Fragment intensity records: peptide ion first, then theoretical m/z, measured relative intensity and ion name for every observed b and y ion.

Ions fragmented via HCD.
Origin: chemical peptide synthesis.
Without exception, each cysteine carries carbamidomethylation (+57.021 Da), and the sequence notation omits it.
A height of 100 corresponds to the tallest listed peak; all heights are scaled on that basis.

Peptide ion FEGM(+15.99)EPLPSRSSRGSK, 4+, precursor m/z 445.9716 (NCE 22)
147.113 2 y1+
277.118 25 b2+
321.177 4 y9+++
391.223 11 y11+++
481.175 4 b4+
481.262 100 y9++
483.249 5 y13+++
502.256 75 y14+++
537.804 3 y10++
545.270 15 y15+++
586.331 57 y11++
610.218 13 b5+
650.852 31 y12++
707.271 8 b6+

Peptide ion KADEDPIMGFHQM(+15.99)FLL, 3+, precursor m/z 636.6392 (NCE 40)
132.102 54 y1+
200.139 7 b2+
245.186 25 y2+
315.166 16 b3+
328.648 8 b6++
444.209 17 b4+
559.236 100 b5+
621.285 22 b11++
656.289 29 b6+
685.314 41 b12++
758.832 20 b13++
769.373 35 b7+
832.366 4 b14++
900.413 4 b8+
957.435 7 b9+
1008.497 5 y8+
1104.503 15 b10+
1241.562 8 b11+

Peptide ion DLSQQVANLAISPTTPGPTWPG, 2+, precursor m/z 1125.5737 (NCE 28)
173.092 33 y2+
229.118 3 b2+
359.171 12 y3+
557.272 15 y5+
572.267 9 b5+
671.336 21 b6+
711.346 100 y7+
742.373 15 b7+
812.394 15 y8+
856.416 9 b8+
969.500 58 b9+
1010.494 48 y10+
1040.537 39 b10+
1097.526 79 y11+
1153.621 27 b11+
1210.610 6 y12+
1240.653 18 b12+
1281.647 9 y13+

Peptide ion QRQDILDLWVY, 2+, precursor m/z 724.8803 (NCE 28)
182.081 10 y1+
281.150 31 y2+
435.227 22 b7++
467.229 4 y3+
491.769 28 b8++
584.809 37 b9++
634.343 16 b10++
641.337 6 b5+
754.421 9 b6+
869.448 37 b7+
982.532 100 b8+
1168.611 61 b9+
1267.679 5 b10+

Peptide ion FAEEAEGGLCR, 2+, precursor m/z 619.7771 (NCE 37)
175.119 22 y1+
219.113 67 b2+
335.150 13 y2+
348.155 18 b3+
448.234 9 y3+
477.198 4 b4+
505.255 15 y4+
548.235 1 b5+
562.277 100 y5+
691.319 56 y6+
762.356 79 y7+
891.399 49 y8+
1020.441 44 y9+
1091.479 18 y10+

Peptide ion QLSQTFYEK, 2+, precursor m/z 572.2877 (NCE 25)
147.113 17 y1+
242.150 26 b2+
276.155 17 y2+
329.182 13 b3+
439.219 30 y3+
451.716 22 y7++
586.287 26 y4+
687.335 65 y5+
815.393 22 y6+
902.425 100 y7+
1015.509 13 y8+

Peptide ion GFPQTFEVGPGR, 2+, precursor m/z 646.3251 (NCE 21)
205.097 2 b2+
329.193 1 y3+
386.215 4 y4+
485.283 2 y5+
531.256 2 b5+
544.280 100 y10++
614.326 2 y6+
761.394 3 y7+
862.442 5 y8+
906.436 2 b8+
990.500 1 y9+
1087.553 4 y10+

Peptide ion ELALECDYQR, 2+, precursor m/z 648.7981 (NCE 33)
175.119 15 y1+
243.134 49 b2+
303.178 9 y2+
314.171 30 b3+
371.153 2 y5++
427.255 2 b4+
435.674 2 y6++
466.241 31 y3+
492.216 3 y7++
581.268 17 y4+
741.298 72 y5+
870.341 100 y6+
983.425 51 y7+
1054.462 61 y8+

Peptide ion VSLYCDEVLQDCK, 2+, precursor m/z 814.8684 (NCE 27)
147.113 6 y1+
187.108 22 b2+
300.192 31 b3+
307.143 40 y2+
422.170 46 y3+
463.255 11 b4+
550.229 48 y4+
583.744 15 y9++
623.286 3 b5+
663.313 70 y5+
665.276 36 y10++
721.818 17 y11++
738.313 4 b6+
762.381 26 y6+
765.334 6 y12++
867.355 10 b7+
891.424 22 y7+
966.424 8 b8+
1006.451 54 y8+
1079.508 4 b9+
1166.482 100 y9+
1207.566 2 b10+
1329.545 62 y10+
1442.629 10 y11+
1529.661 7 y12+

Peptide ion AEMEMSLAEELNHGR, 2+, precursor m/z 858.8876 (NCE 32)
175.119 13 y1+
201.087 45 b2+
232.140 21 y2+
332.127 25 b3+
369.199 19 y3+
461.170 31 b4+
463.228 4 y8++
483.242 21 y4+
519.770 3 y9++
563.286 9 y10++
592.211 6 b5+
596.326 22 y5+
628.806 10 y11++
679.243 5 b6+
693.328 10 y12++
725.369 33 y6+
758.848 15 y13++
792.327 4 b7+
823.369 3 y14++
854.411 53 y7+
863.364 4 b8+
925.449 100 y8+
1038.533 45 y9+
1125.565 78 y10+
1256.605 43 y11+
1385.648 18 y12+
1516.688 9 y13+
1542.656 2 b14+